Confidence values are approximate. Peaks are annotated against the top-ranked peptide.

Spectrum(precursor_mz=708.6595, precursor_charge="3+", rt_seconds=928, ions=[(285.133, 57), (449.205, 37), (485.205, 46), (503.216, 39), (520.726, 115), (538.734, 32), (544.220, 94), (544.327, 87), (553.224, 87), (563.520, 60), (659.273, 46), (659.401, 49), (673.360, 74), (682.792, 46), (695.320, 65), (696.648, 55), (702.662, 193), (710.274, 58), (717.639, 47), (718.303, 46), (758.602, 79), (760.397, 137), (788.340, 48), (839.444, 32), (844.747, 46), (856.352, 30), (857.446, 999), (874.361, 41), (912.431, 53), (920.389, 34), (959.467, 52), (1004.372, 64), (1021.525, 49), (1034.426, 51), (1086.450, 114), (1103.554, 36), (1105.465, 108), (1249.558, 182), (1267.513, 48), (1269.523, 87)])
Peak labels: y_5 544.327; y_6 +E 673.360; y_7 +S 760.397; y_8 +P 857.446; b_2 +FH 285.133; b_6 659.273; b_9 +GAS 874.361; b_12 +ETY 1267.513; b_13 2+ +P 682.792; y_8-H2O 839.444; y_10-H2O 1103.554; b_9-H2O 856.352; b_11-H2O 1086.450; precursor-H2O 3+ 702.662
Best candidate: FHSTDAGASETYPSEAGQIR
Match probability: 0.90
Modifications: none; Chemical formula: C90H134N26O34; Calculated mass: 2122.9556 Da; Precursor mass error: +0.5 ppm; Share of listed intensity explained: 54%; Bond coverage: 7 of 19; From protein: Eukaryotic translation initiation factor 5A (AM587_10014741, W2IXD6); Residues: 10-29; Taxon: Phytophthora nicotianae

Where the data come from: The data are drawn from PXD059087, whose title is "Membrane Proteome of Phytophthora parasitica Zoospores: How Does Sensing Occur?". Species sampled: Phytophthora nicotianae. Experimental condition: material: zoospore cell body membrane fraction; time: zoospore stage; medium: V8 liquid medium, then 2% water agar for 7 days, zoospores released in water; extract: membrane-enriched (Mem-PER), SDS-PAGE gel band in-gel tryptic digest. Digestion was done with trypsin. Run on timsTOF Pro.